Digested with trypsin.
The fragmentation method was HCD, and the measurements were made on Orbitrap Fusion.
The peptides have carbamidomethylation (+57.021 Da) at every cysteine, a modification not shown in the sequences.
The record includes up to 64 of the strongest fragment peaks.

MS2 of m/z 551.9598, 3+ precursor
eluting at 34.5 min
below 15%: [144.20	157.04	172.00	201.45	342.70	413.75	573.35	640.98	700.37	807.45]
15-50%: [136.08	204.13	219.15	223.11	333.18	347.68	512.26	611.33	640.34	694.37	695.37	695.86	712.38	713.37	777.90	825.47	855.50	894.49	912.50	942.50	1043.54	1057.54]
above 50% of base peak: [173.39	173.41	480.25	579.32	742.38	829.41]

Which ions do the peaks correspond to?
204.13	y2 +GK
333.18	y3 +E
480.25	y4 +F
579.32	y5 +V
742.38	y6 +Y
829.41	y7 +S
942.50	y8 +L
1043.54	y9 +T
640.34	y11(2+) +HV
777.90	y13(2+) +FQ
512.26	b4
611.33	b5 +V
712.38	b6 +T
825.47	b7 +L
912.50	b8 +S
695.37	y12-H2O(2+)
695.86	y12-NH3(2+)
694.37	b6-H2O
807.45	b7-H2O
894.49	b8-H2O
1057.54	b9-H2O
219.15	a2
136.08	imm Y

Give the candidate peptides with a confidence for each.
VFQHVTLSYVFEGK [almost certain, 99%]